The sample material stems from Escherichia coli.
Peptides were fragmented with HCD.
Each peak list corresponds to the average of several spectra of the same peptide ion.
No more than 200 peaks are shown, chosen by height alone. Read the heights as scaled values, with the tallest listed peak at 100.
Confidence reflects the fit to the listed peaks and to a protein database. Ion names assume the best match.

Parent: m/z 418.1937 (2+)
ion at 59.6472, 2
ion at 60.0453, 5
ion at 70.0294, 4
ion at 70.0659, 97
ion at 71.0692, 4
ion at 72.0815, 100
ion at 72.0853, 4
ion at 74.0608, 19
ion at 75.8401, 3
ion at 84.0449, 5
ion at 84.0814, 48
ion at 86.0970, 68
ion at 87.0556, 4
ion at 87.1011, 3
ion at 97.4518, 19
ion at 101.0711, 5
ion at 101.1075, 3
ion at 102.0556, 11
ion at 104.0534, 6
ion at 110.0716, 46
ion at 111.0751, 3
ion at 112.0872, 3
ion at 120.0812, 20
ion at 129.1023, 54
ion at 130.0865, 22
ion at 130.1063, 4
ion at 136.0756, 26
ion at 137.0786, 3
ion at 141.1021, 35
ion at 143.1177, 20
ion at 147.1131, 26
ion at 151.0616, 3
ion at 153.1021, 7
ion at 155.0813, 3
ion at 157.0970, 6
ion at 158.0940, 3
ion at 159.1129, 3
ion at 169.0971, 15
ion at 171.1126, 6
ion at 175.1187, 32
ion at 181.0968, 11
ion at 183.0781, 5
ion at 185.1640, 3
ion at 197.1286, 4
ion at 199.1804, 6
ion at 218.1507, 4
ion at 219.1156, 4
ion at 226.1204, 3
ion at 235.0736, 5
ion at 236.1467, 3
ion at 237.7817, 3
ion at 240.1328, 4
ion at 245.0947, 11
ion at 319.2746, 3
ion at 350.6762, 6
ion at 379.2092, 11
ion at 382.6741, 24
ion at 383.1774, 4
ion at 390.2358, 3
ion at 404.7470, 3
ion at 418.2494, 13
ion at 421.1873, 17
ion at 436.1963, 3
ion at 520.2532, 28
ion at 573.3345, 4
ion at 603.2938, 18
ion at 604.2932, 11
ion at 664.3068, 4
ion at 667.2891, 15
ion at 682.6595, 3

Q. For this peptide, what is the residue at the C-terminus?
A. Arginine, R.

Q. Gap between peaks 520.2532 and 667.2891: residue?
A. Gap: 147.0359 | Match: methionine (M) with oxidation | Residue mass: 147.0354

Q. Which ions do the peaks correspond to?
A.
ion	m/z
y(1)	175.1187
y(3)	421.1873
y(4)	520.2532
y(5)	667.2891
y(6)^2	382.6741
b(2)	169.0971
y(1)-NH3	158.0940
y(5)-CH4SO	603.2938
y(6)-CH4SO^2	350.6762
a(2)	141.1021
imm P	70.0659
imm V	72.0815
imm M	104.0534
imm R-NH3	112.0872
imm P 13C	71.0692
y(6)^2 13C	383.1774
y(5)-CH4SO 13C	604.2932

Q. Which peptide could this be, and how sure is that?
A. APM[Oxidation]VMDR
Confidence: confident, 99%

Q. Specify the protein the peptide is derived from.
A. 2-hydroxy-3-oxopropionate reductase (garR, P0ABQ2), residues 219 to 225.

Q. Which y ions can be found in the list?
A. y1, y3, y4, y5 and y6.

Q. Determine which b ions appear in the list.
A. b2.

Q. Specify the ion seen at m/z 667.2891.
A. m/z 667.2891, ion y(5), the last 5 residues (MVMDR), charge 1+.